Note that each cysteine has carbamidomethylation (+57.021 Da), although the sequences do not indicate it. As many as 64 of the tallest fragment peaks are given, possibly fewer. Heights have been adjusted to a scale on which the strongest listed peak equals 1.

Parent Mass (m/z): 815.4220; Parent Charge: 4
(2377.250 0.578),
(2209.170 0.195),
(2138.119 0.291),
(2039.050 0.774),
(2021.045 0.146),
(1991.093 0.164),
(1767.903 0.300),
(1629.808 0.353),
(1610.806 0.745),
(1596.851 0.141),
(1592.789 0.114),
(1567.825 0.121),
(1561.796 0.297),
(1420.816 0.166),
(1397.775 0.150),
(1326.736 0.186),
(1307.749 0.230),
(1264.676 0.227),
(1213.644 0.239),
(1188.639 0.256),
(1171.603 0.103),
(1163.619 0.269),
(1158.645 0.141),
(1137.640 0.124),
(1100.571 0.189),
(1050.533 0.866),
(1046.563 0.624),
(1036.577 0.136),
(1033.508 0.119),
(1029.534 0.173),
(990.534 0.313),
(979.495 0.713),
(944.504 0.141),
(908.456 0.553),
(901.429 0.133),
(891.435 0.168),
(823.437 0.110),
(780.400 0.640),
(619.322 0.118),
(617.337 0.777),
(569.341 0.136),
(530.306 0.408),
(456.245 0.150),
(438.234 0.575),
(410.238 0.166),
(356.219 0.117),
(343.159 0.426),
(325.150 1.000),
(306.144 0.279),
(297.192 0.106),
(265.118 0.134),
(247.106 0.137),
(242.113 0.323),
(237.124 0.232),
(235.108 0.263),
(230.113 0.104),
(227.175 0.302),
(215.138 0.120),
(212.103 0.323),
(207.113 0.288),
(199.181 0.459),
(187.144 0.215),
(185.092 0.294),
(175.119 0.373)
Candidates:
* [Acetyl]-AAGTLYTYPENWRAFKALIAAQYSGAQVR - 90%
Formula: C150H224N40O42 | Calculated monoisotopic mass: 3257.6622 Da | Matched intensity: 52% | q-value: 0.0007
Peak assignments: y1 175.119; y5 530.306; y6 617.337; y7 780.400; y8 908.456; y9 979.495; y10 1050.533; y11 1163.619; y21^2 1188.639; b2 185.092; b3 242.113; b4 343.159; b5 456.245; y8-17 891.435; y10-17 1033.508; b4-18 325.150; b5-18 438.234; internal TL-28 187.144; internal LI-28 199.181; internal AGT-18 212.103; internal TL 215.138; internal LI 227.175; internal AGT 230.113; internal YT-28 237.124; internal YT-18 247.106; internal YT 265.118

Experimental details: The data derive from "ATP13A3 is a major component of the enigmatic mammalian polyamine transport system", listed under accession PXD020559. The material is from Cricetulus griseus. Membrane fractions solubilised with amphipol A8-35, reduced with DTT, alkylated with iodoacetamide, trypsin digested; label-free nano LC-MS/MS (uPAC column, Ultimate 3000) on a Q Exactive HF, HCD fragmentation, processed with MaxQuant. Sample details: strain: CHO cells; material: cells; extract: membrane fraction. Peptides were produced with trypsin as the protease. MS/MS acquired on Q Exactive HF. Fragment m/z values are singly charged equivalents where a charge could be assigned, and as recorded otherwise.